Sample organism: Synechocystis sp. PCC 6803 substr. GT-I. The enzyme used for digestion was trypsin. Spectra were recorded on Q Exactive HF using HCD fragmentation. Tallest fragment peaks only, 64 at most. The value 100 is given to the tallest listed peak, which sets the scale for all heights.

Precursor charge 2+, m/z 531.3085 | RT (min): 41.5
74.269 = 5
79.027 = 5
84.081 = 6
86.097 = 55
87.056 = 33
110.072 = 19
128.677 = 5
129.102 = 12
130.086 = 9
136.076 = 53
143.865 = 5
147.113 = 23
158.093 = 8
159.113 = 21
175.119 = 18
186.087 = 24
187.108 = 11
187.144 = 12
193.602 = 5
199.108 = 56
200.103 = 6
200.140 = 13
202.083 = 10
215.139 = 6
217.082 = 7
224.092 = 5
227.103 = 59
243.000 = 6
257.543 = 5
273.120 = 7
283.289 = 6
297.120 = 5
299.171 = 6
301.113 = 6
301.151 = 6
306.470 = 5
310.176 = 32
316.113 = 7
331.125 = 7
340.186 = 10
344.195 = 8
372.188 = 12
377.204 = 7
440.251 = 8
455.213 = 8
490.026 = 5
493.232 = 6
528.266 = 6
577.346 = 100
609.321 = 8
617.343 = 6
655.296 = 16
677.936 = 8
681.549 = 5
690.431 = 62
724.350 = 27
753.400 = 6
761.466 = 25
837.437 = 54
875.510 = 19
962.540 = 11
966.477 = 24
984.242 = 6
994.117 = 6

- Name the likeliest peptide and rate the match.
  VSNAIGVFVR, probability 99%

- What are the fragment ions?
  y5 at 577.346 | y6 at 690.431 | imm(L/I) at 86.097 | imm(N) at 87.056 | y7 at 761.466 | a2 at 159.113 | y8 at 875.510 | y1 at 175.119 | b4 at 372.188 | y9 at 962.540 | b2 at 187.108 | a4 at 344.195 | y1-NH3 at 158.093 | internal-SNA at 273.120 | b3 at 301.151 | internal-NAI at 299.171